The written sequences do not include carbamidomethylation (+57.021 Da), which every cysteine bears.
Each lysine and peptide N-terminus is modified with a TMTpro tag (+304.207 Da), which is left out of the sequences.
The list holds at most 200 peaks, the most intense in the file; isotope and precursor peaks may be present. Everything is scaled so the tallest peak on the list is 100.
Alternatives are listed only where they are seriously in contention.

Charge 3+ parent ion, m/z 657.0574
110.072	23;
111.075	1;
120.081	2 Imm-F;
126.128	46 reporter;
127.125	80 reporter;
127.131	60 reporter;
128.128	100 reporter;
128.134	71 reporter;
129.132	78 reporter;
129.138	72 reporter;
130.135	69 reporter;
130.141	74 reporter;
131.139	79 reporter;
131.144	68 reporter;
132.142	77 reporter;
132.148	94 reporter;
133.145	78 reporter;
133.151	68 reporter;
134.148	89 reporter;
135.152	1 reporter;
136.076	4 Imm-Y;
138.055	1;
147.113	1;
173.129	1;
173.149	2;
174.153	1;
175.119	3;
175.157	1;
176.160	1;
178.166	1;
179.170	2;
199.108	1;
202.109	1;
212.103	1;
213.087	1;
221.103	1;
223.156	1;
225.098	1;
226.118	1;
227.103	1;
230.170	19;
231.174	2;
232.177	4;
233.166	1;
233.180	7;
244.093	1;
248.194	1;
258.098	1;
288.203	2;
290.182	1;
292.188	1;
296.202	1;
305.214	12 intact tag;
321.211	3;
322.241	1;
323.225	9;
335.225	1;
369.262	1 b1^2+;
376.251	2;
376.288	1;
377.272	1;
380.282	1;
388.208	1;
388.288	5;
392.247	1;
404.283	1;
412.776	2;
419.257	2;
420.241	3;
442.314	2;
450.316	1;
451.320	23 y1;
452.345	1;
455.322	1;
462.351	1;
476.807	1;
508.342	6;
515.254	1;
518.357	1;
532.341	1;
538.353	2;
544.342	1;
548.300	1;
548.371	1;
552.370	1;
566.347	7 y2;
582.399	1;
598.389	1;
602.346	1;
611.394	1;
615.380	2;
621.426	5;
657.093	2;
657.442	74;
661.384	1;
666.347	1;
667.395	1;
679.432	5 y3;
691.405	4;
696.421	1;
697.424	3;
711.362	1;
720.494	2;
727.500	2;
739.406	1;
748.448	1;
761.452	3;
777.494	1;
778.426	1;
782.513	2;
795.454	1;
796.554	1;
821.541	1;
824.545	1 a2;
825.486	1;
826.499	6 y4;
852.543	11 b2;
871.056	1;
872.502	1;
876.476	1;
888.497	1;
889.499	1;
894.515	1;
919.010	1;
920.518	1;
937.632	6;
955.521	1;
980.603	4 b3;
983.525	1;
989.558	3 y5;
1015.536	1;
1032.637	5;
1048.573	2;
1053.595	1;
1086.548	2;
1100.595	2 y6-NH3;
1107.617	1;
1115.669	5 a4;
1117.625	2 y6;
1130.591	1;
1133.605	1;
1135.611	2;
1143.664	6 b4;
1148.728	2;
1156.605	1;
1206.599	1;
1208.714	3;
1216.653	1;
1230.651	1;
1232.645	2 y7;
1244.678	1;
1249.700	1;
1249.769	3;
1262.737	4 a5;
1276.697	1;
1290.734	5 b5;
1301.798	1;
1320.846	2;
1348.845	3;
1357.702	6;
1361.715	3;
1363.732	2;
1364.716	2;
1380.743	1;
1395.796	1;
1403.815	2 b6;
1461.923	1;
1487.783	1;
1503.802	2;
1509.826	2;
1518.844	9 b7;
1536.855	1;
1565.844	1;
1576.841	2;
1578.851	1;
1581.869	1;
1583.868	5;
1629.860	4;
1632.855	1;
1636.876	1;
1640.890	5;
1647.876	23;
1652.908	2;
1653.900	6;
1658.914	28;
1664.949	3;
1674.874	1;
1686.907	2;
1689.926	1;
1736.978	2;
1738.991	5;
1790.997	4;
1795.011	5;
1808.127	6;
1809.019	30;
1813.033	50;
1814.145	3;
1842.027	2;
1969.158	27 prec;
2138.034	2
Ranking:
1. KDQYFLDK (high, 99%)
Modified residues: only the fixed ones
Elemental formula: C73[13C]21H148N14[15N]6O24
Monoisotopic mass: 1968.1502 Da
Bond coverage: 7 of 7
Source protein: Structural maintenance of chromosomes protein (SMC3, A0A9F2WI87)
Protein's organism: Python bivittatus
Measured neutral mass: 1968.150 Da

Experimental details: Sample organism: Python bivittatus. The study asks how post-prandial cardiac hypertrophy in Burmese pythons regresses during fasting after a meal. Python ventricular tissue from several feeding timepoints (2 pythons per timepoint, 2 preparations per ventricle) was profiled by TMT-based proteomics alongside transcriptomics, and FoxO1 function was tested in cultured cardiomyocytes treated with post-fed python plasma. Conditions of this sample: material: heart ventricle tissue; mixed: pooled feeding timepoints (TMT multiplex). The digesting enzyme was trypsin. Measurements were performed with Q Exactive HF-X as the instrument. The software merged each recognised isotope cluster into one peak at charge 1.